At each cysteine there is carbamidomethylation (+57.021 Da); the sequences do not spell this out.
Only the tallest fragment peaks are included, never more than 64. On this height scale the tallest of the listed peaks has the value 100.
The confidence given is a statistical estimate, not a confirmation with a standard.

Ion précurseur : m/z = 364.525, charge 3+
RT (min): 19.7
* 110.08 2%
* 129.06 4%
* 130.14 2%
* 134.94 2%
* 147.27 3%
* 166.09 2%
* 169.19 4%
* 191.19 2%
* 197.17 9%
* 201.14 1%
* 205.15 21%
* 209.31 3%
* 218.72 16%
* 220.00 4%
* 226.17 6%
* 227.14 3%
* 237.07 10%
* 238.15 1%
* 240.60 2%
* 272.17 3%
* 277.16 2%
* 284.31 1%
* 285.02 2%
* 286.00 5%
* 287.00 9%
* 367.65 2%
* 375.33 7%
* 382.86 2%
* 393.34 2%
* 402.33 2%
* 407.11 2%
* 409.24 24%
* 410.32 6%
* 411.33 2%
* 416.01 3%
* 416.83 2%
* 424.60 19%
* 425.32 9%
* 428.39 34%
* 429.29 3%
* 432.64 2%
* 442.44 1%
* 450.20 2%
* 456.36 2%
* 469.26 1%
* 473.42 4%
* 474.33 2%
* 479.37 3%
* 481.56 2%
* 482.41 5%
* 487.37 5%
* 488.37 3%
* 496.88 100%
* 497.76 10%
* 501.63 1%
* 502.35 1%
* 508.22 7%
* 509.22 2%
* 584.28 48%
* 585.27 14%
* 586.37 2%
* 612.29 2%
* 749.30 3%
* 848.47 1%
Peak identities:
129.06,y1-H2O
147.27,y1
197.17,b3++
226.17,y2-H2O
237.07,b2
424.60,b7++
428.39,y7++
473.42,b8++
487.37,y4
496.88,y8++
508.22,b4
509.22,b4 iso1
584.28,y5
585.27,y5 iso1
Likeliest peptide: VHRDPENPK (high)
Modified residues: none; Share of listed intensity explained: 57%; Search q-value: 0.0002; From protein: Aspartate-semialdehyde dehydrogenase (asd, Q6MQI2); Protein's organism: Bdellovibrio bacteriovorus; Observed mass: 1090.553 Da; Residues the ladder does not order: E6-N7

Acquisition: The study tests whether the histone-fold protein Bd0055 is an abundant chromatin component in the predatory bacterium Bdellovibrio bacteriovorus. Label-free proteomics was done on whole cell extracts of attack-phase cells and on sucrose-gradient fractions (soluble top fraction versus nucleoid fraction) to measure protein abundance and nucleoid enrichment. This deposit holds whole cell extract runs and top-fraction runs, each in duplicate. Experimental condition: organism: Bdellovibrio bacteriovorus; material: cells; extract: sucrose gradient top fraction (soluble cytosolic proteins); method: LTQ Orbitrap Velos, CID, 120 min stepped gradient. Enzyme used for proteolysis: trypsin. Dissociation method: CID. Low-resolution MS/MS; allow 0.5 m/z on fragment masses.